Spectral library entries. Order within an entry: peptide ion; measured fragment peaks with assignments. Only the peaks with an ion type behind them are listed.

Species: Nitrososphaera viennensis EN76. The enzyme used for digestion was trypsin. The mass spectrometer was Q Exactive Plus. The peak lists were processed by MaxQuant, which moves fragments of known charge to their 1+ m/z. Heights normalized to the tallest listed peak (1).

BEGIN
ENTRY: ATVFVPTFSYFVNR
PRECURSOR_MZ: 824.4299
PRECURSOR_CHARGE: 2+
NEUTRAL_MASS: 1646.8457
120.081 | 0.041 = Imm-F
155.082 | 0.017 = b_2-H2O
171.113 | 0.016 = int(PT-CO)
173.092 | 0.026 = b_2
175.119 | 0.018 = y_1
199.108 | 0.013 = int(PT)
201.123 | 0.015 = int(TV)
219.149 | 0.071 = int(VF-CO)
247.144 | 0.093 = int(VF)
254.150 | 0.293 = b_3-H2O
272.160 | 0.126 = b_3
330.181 | 0.012 = int(TVF-H2O)
346.213 | 0.012 = int(VFV)
348.192 | 0.024 = int(TVF)
391.234 | 0.080 = a_4
401.218 | 0.074 = b_4-H2O
419.228 | 0.122 = b_4
490.300 | 0.020 = a_5
500.287 | 0.040 = b_5-H2O
518.297 | 0.019 = b_5
535.297 | 0.011 = y_4
698.362 | 0.012 = y_5
785.396 | 0.026 = y_6
932.461 | 0.034 = y_7
1033.511 | 0.026 = y_8
1112.554 | 0.019 = y_9-H2O
1113.537 | 0.025 = y_9-NH3
1130.563 | 1.000 = y_9
1229.633 | 0.085 = y_10
1376.702 | 0.076 = y_11
END
Reliability: 99%

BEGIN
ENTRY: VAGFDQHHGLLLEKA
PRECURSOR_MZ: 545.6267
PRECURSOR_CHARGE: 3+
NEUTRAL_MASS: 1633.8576
120.081 | 0.172 = Imm-F
143.118 | 1.000 = a_2
171.113 | 0.539 = b_2
218.151 | 0.389 = y_2
228.134 | 0.078 = b_3
240.134 | 0.281 = int(EK-H2O)
258.143 | 0.027 = int(EK)
329.182 | 0.095 = y_3-H2O
347.194 | 0.070 = y_3
421.257 | 0.022 = int(HGLL)
573.362 | 0.037 = y_5
743.468 | 0.071 = y_7
880.522 | 0.113 = y_8
892.404 | 0.031 = b_8
1464.761 | 0.207 = y_13
END
Reliability: 99%

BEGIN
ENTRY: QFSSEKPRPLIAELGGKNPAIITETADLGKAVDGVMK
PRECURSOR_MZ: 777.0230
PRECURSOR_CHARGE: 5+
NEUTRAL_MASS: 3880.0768
276.135 | 0.060 = b_2
278.153 | 0.151 = y_2
282.181 | 0.171 = int(PAI)
283.141 | 0.062 = int(NPA)
288.118 | 0.019 = int(TAD)
424.236 | 0.024 = y_8 2+
434.242 | 0.232 = y_4
452.744 | 0.021 = y_9 2+
549.265 | 0.033 = y_5
561.236 | 0.021 = b_5-H2O
648.337 | 0.072 = y_6
652.847 | 0.093 = y_13 2+
707.713 | 0.024 = b_20 3+
717.372 | 0.076 = y_14 2+
719.375 | 0.323 = y_7
733.399 | 0.025 = b_13-H2O 2+
773.616 | 0.198 = parent-NH3 5+
773.816 | 0.136 = parent-NH3 5+ M+1
790.431 | 0.100 = b_14-NH3 2+
827.439 | 0.032 = b_15 2+
847.464 | 0.176 = y_8
904.494 | 0.279 = y_9
910.990 | 0.029 = b_17-H2O 2+
911.509 | 0.197 = b_17-NH3 2+
977.023 | 0.042 = b_18 2+
1017.578 | 0.154 = y_10
1052.547 | 0.084 = b_20-NH3 2+
1109.096 | 0.028 = b_21-NH3 2+
1132.608 | 0.125 = y_11
1203.635 | 0.045 = y_12
1466.768 | 0.154 = b_13-NH3
1534.780 | 0.550 = y_15
1647.860 | 0.825 = y_16
1760.942 | 0.639 = y_17
1831.971 | 0.074 = y_18
1839.021 | 0.151 = b_17
1929.034 | 1.000 = y_19
1935.030 | 0.411 = b_18-H2O
2104.122 | 0.081 = b_20-NH3
2217.206 | 0.137 = b_21-NH3
END
Reliability: 99%

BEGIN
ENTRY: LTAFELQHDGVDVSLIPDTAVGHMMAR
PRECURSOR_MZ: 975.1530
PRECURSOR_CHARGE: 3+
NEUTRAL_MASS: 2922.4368
213.087 | 0.013 = int(PD)
215.139 | 0.020 = b_2
268.165 | 0.022 = b_3-H2O
314.134 | 0.017 = int(PDT)
385.172 | 0.019 = int(PDTA)
508.237 | 0.013 = y_4
562.287 | 0.014 = b_5
645.296 | 0.021 = y_5
702.317 | 0.077 = y_6
801.387 | 0.041 = y_7
872.421 | 0.029 = y_8
940.484 | 0.012 = b_8
973.472 | 0.110 = y_9
1055.518 | 0.019 = b_9
1088.501 | 0.034 = y_10
1167.544 | 0.028 = y_11-H2O
1168.524 | 0.019 = y_11-NH3
1183.605 | 0.011 = a_11
1185.550 | 1.000 = y_11
1211.607 | 0.056 = b_11
1298.632 | 0.074 = y_12
1326.633 | 0.164 = b_12
1411.717 | 0.016 = y_13
1425.698 | 0.042 = b_13
1494.724 | 0.175 = b_14-H2O
1498.748 | 0.018 = y_14
1512.734 | 0.076 = b_14
1597.820 | 0.014 = y_15
1607.812 | 0.037 = b_15-H2O
1625.814 | 0.071 = b_15
1738.900 | 0.100 = b_16
END
Reliability: 99%

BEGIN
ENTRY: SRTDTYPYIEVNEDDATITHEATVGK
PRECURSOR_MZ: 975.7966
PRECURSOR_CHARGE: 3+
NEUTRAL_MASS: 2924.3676
204.134 | 0.449 = y_2
261.123 | 0.047 = int(YP)
404.249 | 0.148 = y_4
439.191 | 0.046 = int(THEA)
460.213 | 0.104 = b_4
604.326 | 0.066 = y_6
724.325 | 1.000 = b_6
842.441 | 0.403 = y_8
984.442 | 0.955 = b_8
1056.577 | 0.126 = y_10
1097.532 | 0.480 = b_9
1226.570 | 0.772 = b_10
1242.648 | 0.144 = y_12
1325.635 | 0.058 = b_11
1357.658 | 0.128 = y_13
1600.723 | 0.196 = y_15
END
Reliability: 99%